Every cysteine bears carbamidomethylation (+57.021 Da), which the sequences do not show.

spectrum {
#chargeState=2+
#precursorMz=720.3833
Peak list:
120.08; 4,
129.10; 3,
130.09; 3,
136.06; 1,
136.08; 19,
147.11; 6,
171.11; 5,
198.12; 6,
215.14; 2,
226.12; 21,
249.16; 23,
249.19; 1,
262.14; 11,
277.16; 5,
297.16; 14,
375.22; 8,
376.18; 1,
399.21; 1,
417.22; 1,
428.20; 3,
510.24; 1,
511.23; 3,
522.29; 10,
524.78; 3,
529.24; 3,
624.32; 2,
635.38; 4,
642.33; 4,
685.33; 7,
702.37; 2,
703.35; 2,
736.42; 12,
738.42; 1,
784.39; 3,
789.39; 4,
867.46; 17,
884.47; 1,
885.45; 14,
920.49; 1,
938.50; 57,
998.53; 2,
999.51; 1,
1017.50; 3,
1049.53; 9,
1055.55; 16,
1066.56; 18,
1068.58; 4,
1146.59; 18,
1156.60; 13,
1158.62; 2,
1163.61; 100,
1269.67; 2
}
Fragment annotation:
  1163.61 y10
  938.50 y8
  249.16 a2
  226.12 int. PQ
  136.08 imm. Y
  1146.59 y10-NH3
  1066.56 y9
  867.46 y7
  297.16 int. PQA
  736.42 y6
  262.14 y2
  522.29 y4
  1049.53 y9-NH3
  375.22 y3
  198.12 int. PQ-CO
  147.11 y1
  277.16 b2
  635.38 y5
  642.33 int. PQAMTL
  120.08 imm. F
  524.78 y9-H2O^2+
  428.20 int. PQAM
  130.09 y1-NH3
  129.10 y1-H2O
  529.24 int. PQAMT
  215.14 int. TL
  920.49 y8-H2O
  417.22 int. AMTL
Sequence: LYPQAMTLFLDK
Chance of being right: 99%
Could also be: none
Elemental formula: C68H106N14O18S
Monoisotopic mass: 1438.7530 Da
Error: -0.7 ppm
Intensity explained: 81%
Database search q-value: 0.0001
From protein: Uncharacterized protein LOC113494697 (LOC113494697, A0A7E5VL53)
Protein's organism: Trichoplusia ni

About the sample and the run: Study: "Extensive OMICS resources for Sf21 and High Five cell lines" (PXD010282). The study covers Spodoptera frugiperda and Trichoplusia ni. Conditions of this sample: strain: High Five; material: cells; extract: tryptic peptides, high pH reversed-phase prefractionated; method: MaxQuant Andromeda peak list, HCD FTMS. Enzymatic digestion was performed using trypsin. Peaks come from MaxQuant's processed lists, in which most multiply charged fragments are given as 1+.